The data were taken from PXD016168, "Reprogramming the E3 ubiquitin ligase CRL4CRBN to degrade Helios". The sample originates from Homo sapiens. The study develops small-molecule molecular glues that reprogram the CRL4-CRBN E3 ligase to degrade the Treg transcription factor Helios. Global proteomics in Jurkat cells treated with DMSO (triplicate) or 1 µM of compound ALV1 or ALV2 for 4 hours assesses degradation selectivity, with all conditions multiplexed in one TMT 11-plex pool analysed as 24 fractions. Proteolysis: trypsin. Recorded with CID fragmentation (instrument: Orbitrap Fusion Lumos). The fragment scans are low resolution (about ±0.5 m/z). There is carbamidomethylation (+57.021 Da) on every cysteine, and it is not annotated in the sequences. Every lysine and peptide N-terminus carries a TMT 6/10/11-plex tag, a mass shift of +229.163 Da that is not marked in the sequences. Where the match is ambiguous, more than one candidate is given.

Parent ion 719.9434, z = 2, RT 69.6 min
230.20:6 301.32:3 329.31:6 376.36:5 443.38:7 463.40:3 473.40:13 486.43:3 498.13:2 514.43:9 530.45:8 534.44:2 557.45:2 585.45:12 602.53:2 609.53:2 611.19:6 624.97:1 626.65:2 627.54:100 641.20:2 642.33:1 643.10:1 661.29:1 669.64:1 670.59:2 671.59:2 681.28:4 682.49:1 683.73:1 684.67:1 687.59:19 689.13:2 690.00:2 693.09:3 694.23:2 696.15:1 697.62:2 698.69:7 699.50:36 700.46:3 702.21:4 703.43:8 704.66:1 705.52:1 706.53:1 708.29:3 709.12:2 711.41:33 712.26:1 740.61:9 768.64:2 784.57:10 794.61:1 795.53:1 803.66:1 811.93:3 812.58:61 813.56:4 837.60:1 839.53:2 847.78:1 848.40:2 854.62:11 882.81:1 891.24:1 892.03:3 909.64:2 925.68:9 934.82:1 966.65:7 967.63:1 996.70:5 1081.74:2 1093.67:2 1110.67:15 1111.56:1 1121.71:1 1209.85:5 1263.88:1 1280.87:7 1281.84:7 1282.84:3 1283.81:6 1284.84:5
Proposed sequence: VNAANLPGPK
Reliability: high, 99%
Lower-ranked matches: nothing close
Modifications: only the fixed ones
Elemental formula: C59[13C]8H113N15[15N]2O17
Mass error: +0.9 ppm
Matched intensity: 70%
Cleavages seen: 9 of 9
From protein: Terminal uridylyltransferase 4 (TUT4, Q5TAX3)
Precursor neutral mass: 1437.872 Da
Matched peaks: 627.54: y4 | 812.58: b6 | 699.50: b5 | 711.41: p-H2O^2 | 1110.67: y9 | 473.40: y2 | 585.45: b4 | 854.62: y6 | 784.57: a6 | 514.43: b3 | 740.61: y5 | 925.68: y7 | 530.45: y3 | 443.38: b2 | 966.65: b8 | 329.31: b1 | 996.70: y8 | 376.36: y1 | 813.56: b6 iso1 | 700.46: b5 iso1 | 486.43: a3 | 301.32: a1 | 463.40: y7^2 | 671.59: a5 | 909.64: b7 | 967.63: b8 iso1 | 1111.56: y9 iso1